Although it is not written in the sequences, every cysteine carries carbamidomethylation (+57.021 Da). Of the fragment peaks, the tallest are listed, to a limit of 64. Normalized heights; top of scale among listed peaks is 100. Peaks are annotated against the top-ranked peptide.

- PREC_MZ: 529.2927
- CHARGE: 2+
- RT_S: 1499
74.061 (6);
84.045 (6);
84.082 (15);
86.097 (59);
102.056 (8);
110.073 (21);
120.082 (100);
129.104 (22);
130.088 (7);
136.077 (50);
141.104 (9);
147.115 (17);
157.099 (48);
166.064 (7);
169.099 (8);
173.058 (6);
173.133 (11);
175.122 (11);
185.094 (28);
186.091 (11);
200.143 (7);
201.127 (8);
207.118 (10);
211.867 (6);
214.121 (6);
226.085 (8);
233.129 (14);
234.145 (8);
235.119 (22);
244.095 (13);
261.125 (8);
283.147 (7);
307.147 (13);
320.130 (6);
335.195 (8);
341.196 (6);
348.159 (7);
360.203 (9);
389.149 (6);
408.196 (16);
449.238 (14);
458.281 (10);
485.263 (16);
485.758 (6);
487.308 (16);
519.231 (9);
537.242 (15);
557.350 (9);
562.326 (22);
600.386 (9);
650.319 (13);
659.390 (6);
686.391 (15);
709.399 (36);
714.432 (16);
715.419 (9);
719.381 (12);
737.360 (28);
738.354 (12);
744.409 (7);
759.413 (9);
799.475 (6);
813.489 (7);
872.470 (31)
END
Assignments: 86.097 [Imm-L/I]; 686.391 [y6]; 175.122 [y1]; 458.281 [y4]; 557.350 [y5]; 102.056 [Imm-E]; 84.045 [Imm-E-H2O]; 799.475 [y7]
ID: GGGSIEVSVPR, fairly high
Modified residues: none
Calculated monoisotopic mass: 1056.5564 Da
Error: +13.7 ppm
Cleavages seen: 5 of 10
Taxon: Homo sapiens
Measured neutral mass: 1056.571 Da
Peptide ends: one end was not made by the enzyme
Order not fixed by the main ion series: G1-S4, S8-P10

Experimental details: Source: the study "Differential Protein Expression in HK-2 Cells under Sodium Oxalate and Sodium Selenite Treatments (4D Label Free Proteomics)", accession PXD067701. The biological material was derived from Homo sapiens. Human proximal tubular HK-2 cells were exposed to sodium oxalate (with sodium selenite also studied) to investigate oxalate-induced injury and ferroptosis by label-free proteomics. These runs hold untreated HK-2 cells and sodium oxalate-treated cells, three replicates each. Experimental condition: strain: HK-2; material: cells; treatment: sodium oxalate. Protease: trypsin. The measurements used Q Exactive as the mass spectrometer and HCD for fragmentation.